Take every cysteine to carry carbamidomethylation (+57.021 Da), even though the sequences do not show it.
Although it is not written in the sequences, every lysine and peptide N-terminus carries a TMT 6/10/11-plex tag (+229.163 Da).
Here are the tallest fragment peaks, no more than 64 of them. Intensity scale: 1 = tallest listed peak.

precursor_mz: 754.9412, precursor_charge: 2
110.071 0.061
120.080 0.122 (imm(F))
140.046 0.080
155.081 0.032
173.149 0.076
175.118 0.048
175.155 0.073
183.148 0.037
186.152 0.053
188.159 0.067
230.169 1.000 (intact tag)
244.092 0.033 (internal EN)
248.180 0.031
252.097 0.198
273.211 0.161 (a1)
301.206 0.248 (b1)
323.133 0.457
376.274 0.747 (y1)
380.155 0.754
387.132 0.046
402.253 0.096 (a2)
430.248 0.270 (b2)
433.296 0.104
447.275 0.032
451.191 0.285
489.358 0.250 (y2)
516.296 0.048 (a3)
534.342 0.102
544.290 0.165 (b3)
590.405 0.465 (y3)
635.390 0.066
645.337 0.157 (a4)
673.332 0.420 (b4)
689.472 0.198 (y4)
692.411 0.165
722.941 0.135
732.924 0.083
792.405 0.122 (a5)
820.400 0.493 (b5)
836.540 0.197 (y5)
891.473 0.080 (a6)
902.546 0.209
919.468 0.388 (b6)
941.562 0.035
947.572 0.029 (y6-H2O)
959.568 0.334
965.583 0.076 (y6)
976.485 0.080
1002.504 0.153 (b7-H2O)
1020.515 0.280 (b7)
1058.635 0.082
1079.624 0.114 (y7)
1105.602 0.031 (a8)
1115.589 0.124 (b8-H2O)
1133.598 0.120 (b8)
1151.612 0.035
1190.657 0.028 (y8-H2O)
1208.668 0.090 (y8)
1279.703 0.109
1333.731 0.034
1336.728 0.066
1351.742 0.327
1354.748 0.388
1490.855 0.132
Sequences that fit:
* AENEFVTLK [50%]
* AENEFVTIK [50%]
Neutral mass: 1507.868 Da

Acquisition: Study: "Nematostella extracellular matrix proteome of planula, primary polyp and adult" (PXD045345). The sample was obtained from Nematostella vectensis. Conditions of this sample: material: decellularized mesoglea (extracellular matrix). Proteolysis: trypsin. The mass spectrometer was Q Exactive.